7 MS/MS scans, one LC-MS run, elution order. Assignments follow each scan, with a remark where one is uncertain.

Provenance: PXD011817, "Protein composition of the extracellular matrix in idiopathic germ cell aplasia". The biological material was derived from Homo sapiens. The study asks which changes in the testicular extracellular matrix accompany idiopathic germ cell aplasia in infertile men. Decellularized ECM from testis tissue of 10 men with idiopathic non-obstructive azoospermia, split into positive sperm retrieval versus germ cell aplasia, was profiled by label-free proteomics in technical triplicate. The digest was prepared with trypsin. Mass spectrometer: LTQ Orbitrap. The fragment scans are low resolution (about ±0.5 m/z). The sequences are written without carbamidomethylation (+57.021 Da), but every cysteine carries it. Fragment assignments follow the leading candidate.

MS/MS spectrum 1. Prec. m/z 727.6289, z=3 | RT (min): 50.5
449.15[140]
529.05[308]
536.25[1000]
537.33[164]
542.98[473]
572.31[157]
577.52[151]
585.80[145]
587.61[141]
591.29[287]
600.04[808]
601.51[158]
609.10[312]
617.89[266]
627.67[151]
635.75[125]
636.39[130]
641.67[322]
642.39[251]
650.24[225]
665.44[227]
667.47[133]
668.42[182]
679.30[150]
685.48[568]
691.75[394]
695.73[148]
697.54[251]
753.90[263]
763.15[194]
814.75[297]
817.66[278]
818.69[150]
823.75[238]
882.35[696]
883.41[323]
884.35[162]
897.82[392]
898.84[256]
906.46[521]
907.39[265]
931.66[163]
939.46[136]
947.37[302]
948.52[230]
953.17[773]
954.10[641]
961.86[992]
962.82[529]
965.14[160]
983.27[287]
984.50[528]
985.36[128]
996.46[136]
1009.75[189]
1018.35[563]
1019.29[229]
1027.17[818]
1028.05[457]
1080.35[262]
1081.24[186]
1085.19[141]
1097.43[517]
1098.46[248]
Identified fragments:
- 449.15: y(3)
- 536.25: y(4)
- 537.33: y(4) isotope
- 542.98: b(8)++
- 600.04: b(9)++
- 617.89: y(10)++
- 650.24: b(10)++
- 882.35: y(7)
- 883.41: y(7) isotope
- 906.46: y(14)++
- 1027.17: y(16)++
- 1097.43: y(9)
- 1098.46: y(9) isotope
Best match: KLQCQCEHNTCGESCNR (prob. 0.99)

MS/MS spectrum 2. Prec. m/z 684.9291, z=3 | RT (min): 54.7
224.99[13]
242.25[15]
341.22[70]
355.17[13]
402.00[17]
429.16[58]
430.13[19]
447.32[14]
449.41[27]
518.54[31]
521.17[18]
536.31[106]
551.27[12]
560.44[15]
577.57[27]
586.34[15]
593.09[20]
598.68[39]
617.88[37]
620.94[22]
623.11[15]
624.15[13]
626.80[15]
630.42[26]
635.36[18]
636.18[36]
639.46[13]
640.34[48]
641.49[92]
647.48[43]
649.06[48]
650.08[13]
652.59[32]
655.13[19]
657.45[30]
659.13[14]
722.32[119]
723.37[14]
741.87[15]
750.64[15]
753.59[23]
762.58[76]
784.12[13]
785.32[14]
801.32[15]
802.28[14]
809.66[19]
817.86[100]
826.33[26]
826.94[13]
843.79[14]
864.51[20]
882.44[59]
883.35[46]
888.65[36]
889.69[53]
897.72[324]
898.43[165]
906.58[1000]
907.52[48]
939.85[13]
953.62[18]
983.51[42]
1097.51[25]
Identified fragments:
- 449.41: y(3)
- 536.31: y(4)
- 617.88: y(10)++
- 641.49: y(15)-H2O+++
- 657.45: b(10)-H2O++
- 722.32: y(6)
- 723.37: y(6) isotope
- 762.58: y(12)++
- 826.33: y(13)++
- 864.51: y(7)-H2O
- 882.44: y(7)
- 897.72: y(14)-H2O++
- 906.58: y(14)++
- 983.51: y(8)
- 1097.51: y(9)
Best match: LQCQCEHNTCGESCNR (prob. 0.90)

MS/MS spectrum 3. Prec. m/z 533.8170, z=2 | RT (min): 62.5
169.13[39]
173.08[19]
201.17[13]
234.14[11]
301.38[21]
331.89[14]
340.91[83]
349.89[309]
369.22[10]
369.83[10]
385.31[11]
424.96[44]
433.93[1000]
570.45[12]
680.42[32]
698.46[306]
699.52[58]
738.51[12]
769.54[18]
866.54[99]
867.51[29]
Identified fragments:
- 201.17: b(2)
- 340.91: y(7)-H2O++
- 349.89: y(7)++
- 369.22: b(4)
- 424.96: y(9)-H2O++
- 433.93: y(9)++
- 680.42: y(7)-H2O
- 698.46: y(7)
- 699.52: y(7) isotope
- 866.54: y(9)
- 867.51: y(9) isotope
Best match: SIPAPATKPGK (prob. 0.90)

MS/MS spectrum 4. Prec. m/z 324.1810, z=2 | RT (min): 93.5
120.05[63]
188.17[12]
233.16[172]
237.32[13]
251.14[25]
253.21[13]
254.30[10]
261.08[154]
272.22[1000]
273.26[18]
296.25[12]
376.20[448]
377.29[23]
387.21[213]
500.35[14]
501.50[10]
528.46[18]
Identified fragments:
- 272.22: b(3)
- 376.20: y(4)
- 377.29: y(4) isotope
Best match: TVASGGR (prob. 0.40); or something else (prob. 0.60)

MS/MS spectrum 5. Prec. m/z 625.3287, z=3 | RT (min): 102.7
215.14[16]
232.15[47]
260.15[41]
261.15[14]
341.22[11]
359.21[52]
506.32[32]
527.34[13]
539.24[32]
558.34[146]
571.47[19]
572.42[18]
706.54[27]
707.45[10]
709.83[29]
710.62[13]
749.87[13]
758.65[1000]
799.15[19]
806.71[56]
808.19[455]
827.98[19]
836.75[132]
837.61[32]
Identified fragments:
- 232.15: a(2)
- 260.15: b(2)
- 359.21: b(3)
- 506.32: y(13)+++
- 539.24: y(14)+++
- 709.83: y(12)++
- 758.65: y(13)++
- 808.19: y(14)++
Best match: CVVPGQAHAQVTWHKR (prob. 0.60); or something else (prob. 0.40)

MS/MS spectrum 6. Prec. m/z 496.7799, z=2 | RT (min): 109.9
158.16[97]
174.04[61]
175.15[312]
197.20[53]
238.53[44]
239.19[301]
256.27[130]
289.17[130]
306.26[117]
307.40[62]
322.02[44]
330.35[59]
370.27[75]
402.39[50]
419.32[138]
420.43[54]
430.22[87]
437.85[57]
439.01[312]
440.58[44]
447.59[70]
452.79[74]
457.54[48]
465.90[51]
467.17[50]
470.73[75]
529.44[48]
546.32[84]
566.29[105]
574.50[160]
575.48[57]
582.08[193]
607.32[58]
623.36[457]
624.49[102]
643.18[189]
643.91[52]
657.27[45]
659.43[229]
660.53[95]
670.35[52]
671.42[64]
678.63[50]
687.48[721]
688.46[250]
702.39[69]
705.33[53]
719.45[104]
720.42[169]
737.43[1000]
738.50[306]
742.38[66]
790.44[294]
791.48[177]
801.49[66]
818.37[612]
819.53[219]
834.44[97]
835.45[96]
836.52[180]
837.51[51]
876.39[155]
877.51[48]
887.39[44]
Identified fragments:
- 158.16: y(1)-NH3
- 175.15: y(1)
- 239.19: b(2)-NH3
- 256.27: b(2)
- 289.17: y(2)-NH3
- 306.26: y(2)
- 370.27: b(3)
- 419.32: y(3)
- 420.43: y(3) isotope
- 566.29: y(4)
- 574.50: b(5)
- 575.48: b(5) isotope
- 623.36: y(5)
- 624.49: y(5) isotope
- 659.43: a(6)
- 670.35: b(6)-NH3
- 687.48: b(6)
- 688.46: b(6) isotope
- 719.45: y(6)-H2O
- 720.42: y(6)-NH3
- 737.43: y(6)
- 738.50: y(6) isotope
- 801.49: b(7)-NH3
- 818.37: b(7)
- 819.53: b(7) isotope
Best match: VRNGFLMR (prob. 0.99)

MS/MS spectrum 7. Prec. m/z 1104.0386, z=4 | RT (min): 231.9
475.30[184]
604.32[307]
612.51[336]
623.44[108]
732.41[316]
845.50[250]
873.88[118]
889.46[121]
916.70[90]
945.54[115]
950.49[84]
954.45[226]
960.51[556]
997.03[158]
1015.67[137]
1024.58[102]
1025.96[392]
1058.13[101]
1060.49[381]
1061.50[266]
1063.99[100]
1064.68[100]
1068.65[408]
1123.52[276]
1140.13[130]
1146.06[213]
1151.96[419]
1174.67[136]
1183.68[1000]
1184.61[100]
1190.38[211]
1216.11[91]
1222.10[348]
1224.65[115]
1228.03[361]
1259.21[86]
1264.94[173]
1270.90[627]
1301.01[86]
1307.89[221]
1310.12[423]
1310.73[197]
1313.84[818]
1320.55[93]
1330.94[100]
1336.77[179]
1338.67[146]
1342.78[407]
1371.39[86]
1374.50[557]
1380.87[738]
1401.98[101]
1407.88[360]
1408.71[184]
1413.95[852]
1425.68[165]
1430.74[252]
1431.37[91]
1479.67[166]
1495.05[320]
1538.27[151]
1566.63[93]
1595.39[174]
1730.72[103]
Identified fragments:
- 475.30: y(4)
- 604.32: y(5)
- 732.41: y(6)
- 845.50: y(7)
- 873.88: b(24)+++
- 916.70: b(25)+++
- 954.45: b(26)+++
- 960.51: y(8)
- 997.03: b(27)+++
- 1024.58: y(18)++
- 1025.96: b(28)+++
- 1063.99: b(29)+++
- 1123.52: y(9)
- 1151.96: b(31)+++
- 1174.67: b(21)-H2O++
- 1183.68: b(21)++
- 1190.38: b(32)+++
- 1224.65: y(10)
- 1228.03: b(33)+++
- 1270.90: b(34)+++
- 1310.12: b(24)++
- 1313.84: b(35)+++
- 1320.55: y(11)-H2O
- 1338.67: y(11)
- 1371.39: y(36)+++
- 1374.50: b(25)++
- 1380.87: b(37)+++
- 1413.95: b(38)+++
- 1425.68: y(12)
- 1430.74: b(26)++
- 1495.05: b(27)++
- 1538.27: b(28)++
- 1595.39: b(29)++
- 1730.72: b(15)
Best match: STLM(ox)DTLFNTKFEGEPATHTQPGVQLQSNTYDLQESNVR (prob. 0.98)